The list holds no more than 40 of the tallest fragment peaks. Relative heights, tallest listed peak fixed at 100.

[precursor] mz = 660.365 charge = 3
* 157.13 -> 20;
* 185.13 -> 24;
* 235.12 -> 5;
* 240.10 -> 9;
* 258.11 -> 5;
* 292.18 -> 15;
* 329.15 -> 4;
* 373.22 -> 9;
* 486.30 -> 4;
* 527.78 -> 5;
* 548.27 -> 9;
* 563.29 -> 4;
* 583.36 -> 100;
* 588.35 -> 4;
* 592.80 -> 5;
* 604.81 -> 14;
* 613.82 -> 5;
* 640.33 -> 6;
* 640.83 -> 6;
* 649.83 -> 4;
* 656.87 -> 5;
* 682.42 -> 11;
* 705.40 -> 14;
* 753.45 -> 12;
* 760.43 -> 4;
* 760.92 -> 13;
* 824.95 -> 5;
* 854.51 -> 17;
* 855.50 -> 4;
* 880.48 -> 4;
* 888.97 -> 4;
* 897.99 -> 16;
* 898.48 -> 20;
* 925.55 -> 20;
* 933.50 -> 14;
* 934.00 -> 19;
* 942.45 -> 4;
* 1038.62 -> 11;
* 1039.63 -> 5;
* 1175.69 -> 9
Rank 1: LAEQQPHHLATAVPLTPR [0.99]
PTMs: none
Backbone bonds with an ion: 13 of 17
Source protein: Endonuclease/exonuclease/phosphatase family domain-containing protein 1 (EEPD1, Q7L9B9)
Order taken from the database: E3-Q5, T16-R18
Annotation: a2 (157.13), b2 (185.13), int PH (235.12), int EQ-H2O (240.10), int EQ (258.11), y5++ (292.18), int AEQ (329.15), y3 (373.22), y4 (486.30), b9++ (527.78), b10++ (563.29), y5 (583.36), y11++ (588.35), b11-H2O++ (604.81), b11++ (613.82), b12-H2O++ (640.33), b12-NH3++ (640.83), y12++ (656.87), y6 (682.42), y13++ (705.40), y7 (753.45), y14-H2O++ (760.43), y14-NH3++ (760.92), y15-NH3++ (824.95), y8 (854.51), y16-H2O++ (888.97), y16++ (897.99), y16++ 13C (898.48), y9 (925.55), y17++ (933.50), y17++ 13C (934.00), y10 (1038.62), y11 (1175.69)

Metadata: Organism of origin: Homo sapiens. These are HCD spectra.